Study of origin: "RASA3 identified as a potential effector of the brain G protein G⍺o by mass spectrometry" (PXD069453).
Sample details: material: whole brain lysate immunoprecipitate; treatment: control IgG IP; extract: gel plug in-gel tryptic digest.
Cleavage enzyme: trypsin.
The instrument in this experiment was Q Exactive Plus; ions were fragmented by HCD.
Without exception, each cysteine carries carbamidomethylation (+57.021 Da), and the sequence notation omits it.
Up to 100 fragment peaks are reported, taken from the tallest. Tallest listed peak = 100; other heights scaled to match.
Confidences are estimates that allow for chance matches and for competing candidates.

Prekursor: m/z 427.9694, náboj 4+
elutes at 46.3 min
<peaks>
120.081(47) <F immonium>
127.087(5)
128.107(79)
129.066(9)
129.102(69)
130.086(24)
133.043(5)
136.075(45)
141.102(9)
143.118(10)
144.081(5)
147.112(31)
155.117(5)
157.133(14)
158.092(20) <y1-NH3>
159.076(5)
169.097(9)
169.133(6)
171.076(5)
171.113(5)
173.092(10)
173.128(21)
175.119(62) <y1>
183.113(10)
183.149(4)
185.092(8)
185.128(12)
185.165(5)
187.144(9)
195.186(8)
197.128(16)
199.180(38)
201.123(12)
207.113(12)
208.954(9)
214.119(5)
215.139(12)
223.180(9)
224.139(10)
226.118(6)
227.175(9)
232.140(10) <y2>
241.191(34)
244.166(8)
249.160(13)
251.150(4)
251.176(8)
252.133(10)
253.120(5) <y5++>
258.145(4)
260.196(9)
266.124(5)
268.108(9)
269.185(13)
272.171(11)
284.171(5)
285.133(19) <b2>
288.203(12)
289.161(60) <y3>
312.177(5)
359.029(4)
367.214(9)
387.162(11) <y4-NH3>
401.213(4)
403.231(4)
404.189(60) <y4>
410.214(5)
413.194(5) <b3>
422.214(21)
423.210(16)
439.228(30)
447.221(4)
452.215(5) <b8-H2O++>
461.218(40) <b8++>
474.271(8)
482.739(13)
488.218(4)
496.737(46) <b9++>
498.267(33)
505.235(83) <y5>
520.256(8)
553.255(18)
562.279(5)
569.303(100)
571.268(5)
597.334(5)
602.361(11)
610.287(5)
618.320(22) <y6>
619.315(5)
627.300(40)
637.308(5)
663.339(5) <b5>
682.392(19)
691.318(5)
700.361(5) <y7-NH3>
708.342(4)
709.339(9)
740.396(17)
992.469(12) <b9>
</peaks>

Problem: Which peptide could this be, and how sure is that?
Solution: FHQLHGSNAVITN[Deamidated]GGR, 99%

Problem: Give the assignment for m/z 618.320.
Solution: You are looking at y6 at m/z 618.320, which corresponds to the last 6 residues (ITNGGR), charge 1+.

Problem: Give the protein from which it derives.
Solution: Neuralized-like protein 4 (Neurl4, Q5NCX5), residues 721 to 736.

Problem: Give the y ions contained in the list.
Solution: y1, y2, y3, y4, y5 and y6.

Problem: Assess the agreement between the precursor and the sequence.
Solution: Calculation gives m/z 427.9683, hence an error of +2.6 ppm.